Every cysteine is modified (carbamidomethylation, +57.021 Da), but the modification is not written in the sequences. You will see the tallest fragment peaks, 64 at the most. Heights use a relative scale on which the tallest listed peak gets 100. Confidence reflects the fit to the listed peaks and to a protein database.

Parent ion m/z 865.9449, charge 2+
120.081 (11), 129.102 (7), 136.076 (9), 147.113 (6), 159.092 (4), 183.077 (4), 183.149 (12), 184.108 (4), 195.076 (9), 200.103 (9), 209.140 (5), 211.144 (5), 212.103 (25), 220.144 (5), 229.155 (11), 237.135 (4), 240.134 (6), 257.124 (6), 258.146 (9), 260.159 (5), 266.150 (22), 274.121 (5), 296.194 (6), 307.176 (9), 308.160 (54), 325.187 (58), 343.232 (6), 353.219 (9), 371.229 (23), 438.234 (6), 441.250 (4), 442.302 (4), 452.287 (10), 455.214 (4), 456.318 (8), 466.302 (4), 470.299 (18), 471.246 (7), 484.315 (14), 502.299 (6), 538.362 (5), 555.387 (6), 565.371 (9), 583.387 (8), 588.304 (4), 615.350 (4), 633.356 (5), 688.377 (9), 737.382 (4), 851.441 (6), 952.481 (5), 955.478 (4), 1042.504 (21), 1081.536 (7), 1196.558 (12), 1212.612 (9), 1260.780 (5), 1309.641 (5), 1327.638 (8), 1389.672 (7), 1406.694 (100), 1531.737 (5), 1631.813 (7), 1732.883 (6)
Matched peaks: y1 = 147.113, y4 = 502.299, y5 = 688.377, y6 = 851.441, y7 = 952.481, y8 = 1081.536, y9 = 1196.558, y10 = 1309.641, y11 = 1406.694, b2 = 212.103, b3 = 325.187, y1-H2O = 129.102, y3-NH3 = 371.229, y11-NH3 = 1389.672, b2-NH3 = 195.076, b3-H2O = 307.176, b3-NH3 = 308.160, a2 = 184.108, int PI-CO = 183.149, int PI = 211.144, int PIDE = 455.214, imm. Y = 136.076, imm. W = 159.092
Peptide: NPIPIDETYWNQLK
Reliability: high, 99%
Mods: none; Elemental formula: C80H119N19O24; Precursor mass error: +4.5 ppm; Taxon: Nematostella vectensis; Precursor neutral mass: 1729.875 Da

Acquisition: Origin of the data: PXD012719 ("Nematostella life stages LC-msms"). Taxon: Nematostella vectensis. Enzymatic digestion was performed using trypsin. Analysis was carried out on Q Exactive. Peaks come from MaxQuant's processed lists, in which most multiply charged fragments are given as 1+.